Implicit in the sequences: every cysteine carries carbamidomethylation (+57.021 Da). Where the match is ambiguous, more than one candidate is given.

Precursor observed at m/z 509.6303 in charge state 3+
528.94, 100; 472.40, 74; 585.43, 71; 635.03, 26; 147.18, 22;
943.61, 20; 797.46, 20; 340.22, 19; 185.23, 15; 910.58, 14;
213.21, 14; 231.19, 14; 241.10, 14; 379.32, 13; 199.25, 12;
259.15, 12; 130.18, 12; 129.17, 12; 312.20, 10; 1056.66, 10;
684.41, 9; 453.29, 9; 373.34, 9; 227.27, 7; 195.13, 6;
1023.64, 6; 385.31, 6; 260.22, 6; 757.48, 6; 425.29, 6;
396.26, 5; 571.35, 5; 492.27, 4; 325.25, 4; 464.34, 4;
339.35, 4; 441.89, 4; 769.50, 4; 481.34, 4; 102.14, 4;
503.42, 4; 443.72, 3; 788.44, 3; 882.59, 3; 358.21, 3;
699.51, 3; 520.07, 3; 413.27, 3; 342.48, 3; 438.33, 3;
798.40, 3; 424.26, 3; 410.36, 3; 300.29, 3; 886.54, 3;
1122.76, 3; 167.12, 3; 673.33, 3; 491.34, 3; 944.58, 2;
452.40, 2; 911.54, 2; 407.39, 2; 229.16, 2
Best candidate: EEVLLGEIRDLLK - 99%
Chemical formula: C68H119N17O22
Error: -1.6 ppm
Intensity explained: 68%
Backbone bonds with an ion: 9 of 12
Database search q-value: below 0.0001
Stretches of unproven order: I8-D10
Fragment annotation:
528.94, 100 = y9^2; 472.40, 74 = y8^2; 585.43, 71 = y10^2; 635.03, 26 = y11^2; 147.18, 22 = y1;
943.61, 20 = y8; 797.46, 20 = ?; 340.22, 19 = b3-H2O; 185.23, 15 = ?; 910.58, 14 = ?;
213.21, 14 = ?; 231.19, 14 = a2; 241.10, 14 = b2-H2O; 379.32, 13 = y6^2; 199.25, 12 = ?;
259.15, 12 = b2; 130.18, 12 = y1-NH3 or b2^2; 129.17, 12 = y1-H2O; 312.20, 10 = b6-H2O^2; 1056.66, 10 = y9;
684.41, 9 = ?; 453.29, 9 = b4-H2O; 373.34, 9 = y3; 227.27, 7 = ?; 195.13, 6 = ?;
1023.64, 6 = ?; 385.31, 6 = ?; 260.22, 6 = ?; 757.48, 6 = y6; 425.29, 6 = ?;
396.26, 5 = ?; 571.35, 5 = ?; 492.27, 4 = ?; 325.25, 4 = ?; 464.34, 4 = ?;
339.35, 4 = ?; 441.89, 4 = ?; 769.50, 4 = ?; 481.34, 4 = ?; 102.14, 4 = a1;
503.42, 4 = ?; 443.72, 3 = ?; 788.44, 3 = ?; 882.59, 3 = ?; 358.21, 3 = b3;
699.51, 3 = y12^2; 520.07, 3 = ?; 413.27, 3 = ?; 342.48, 3 = ?; 438.33, 3 = ?;
798.40, 3 = ?; 424.26, 3 = ?; 410.36, 3 = ?; 300.29, 3 = ?; 886.54, 3 = y7;
1122.76, 3 = ?; 167.12, 3 = ?; 673.33, 3 = ?; 491.34, 3 = ?; 944.58, 2 = y8 isotope;
452.40, 2 = ?; 911.54, 2 = ?; 407.39, 2 = ?; 229.16, 2 = ?

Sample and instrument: Proteolytic enzyme: trypsin. The mass spectrometer used for acquisition was Orbitrap Fusion Lumos. MS2 resolution: low (0.5 m/z tolerance).